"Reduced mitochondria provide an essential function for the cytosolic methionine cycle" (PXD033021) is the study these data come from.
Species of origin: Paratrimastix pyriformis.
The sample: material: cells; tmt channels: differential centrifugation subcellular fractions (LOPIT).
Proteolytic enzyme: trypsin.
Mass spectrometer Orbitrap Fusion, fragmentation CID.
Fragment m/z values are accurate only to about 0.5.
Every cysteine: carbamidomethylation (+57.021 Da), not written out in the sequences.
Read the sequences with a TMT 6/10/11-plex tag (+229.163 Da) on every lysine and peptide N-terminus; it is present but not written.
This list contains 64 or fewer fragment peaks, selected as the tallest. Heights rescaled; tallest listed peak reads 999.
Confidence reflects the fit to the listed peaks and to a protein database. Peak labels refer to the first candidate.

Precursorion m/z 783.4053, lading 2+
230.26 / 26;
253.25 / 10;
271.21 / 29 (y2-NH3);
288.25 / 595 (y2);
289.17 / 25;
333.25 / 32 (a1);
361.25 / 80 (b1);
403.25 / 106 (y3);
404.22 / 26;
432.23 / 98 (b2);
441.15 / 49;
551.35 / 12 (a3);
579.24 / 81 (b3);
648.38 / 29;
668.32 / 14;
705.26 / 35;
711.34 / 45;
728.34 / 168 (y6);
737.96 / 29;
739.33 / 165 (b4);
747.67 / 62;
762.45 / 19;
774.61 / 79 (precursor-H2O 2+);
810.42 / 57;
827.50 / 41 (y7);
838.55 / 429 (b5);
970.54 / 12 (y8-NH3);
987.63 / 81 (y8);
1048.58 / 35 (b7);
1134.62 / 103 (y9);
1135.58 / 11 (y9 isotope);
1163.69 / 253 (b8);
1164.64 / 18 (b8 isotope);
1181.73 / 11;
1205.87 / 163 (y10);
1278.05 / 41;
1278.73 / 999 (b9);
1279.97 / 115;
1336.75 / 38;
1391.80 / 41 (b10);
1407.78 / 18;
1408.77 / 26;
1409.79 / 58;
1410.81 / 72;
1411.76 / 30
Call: MAFCVPLDDIR - confident, 99%
Calculated monoisotopic mass: 1564.7945 Da | Error: +1.0 ppm | Cleavages seen: 9 of 10 | Residues the ladder does not order: P6-L7